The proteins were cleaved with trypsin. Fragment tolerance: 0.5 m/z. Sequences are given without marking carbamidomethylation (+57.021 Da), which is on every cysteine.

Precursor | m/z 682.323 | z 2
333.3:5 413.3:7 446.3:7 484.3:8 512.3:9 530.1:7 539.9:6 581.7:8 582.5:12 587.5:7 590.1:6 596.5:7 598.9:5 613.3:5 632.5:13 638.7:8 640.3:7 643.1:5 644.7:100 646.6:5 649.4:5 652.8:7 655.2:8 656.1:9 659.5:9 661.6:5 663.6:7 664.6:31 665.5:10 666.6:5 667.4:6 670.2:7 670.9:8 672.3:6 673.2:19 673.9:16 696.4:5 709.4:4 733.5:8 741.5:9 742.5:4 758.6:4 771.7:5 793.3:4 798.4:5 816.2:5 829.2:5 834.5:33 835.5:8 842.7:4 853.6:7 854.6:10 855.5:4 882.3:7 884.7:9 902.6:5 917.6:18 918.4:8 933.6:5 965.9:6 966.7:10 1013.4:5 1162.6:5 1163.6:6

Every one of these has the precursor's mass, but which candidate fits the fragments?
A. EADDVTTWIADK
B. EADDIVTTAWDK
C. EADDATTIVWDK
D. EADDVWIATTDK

EADDVTTWIADK, choice A.

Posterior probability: 99%
Explained peaks: 333.3 -> y3, 413.3 -> b4-H2O, 446.3 -> y4, 512.3 -> b5-H2O, 582.5 -> y10²⁺, 613.3 -> b6-H2O, 632.5 -> y5, 673.2 -> precursor-H2O²⁺, 733.5 -> y6, 834.5 -> y7, 835.5 -> y7 isotope, 933.6 -> y8, 1013.4 -> b9-H2O, 1163.6 -> y10